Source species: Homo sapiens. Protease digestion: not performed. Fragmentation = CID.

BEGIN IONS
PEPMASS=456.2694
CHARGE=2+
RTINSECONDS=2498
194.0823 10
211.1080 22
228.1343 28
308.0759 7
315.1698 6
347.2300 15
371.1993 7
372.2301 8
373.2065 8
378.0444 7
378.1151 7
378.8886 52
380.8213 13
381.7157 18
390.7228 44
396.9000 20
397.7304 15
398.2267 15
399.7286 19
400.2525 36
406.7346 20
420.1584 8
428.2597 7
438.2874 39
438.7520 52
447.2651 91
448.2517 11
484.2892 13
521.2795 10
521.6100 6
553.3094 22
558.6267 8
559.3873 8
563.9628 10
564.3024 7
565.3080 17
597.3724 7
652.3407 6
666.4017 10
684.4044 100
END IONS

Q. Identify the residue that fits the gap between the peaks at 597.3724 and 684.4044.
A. Observed difference: 87.0320. Matching residue: serine (S). Residue mass: 87.0320.

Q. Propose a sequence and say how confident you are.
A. VQSLHSKL
Confidence: high

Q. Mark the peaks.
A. y3 347.2300, y4 484.2892, y5 597.3724, y6 684.4044, y7^2+ 406.7346, b2 228.1343, b3 315.1698, b5 565.3080, b6 652.3407, b7^2+ 390.7228, y6-H2O 666.4017, y7-H2O^2+ 397.7304, y7-NH3^2+ 398.2267, b2-NH3 211.1080, b7-H2O^2+ 381.7157, parent-H2O^2+ 447.2651

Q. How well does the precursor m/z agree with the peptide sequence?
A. m/z (calc) = 456.2691; error = +0.7 ppm.

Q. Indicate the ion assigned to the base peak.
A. The ion observed at m/z 684.4044 is y6. It represents the last 6 residues (SLHSKL), charge 1+.

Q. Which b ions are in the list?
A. b2, b3, b5, b6 and b7.

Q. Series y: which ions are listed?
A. y3, y4, y5, y6 and y7.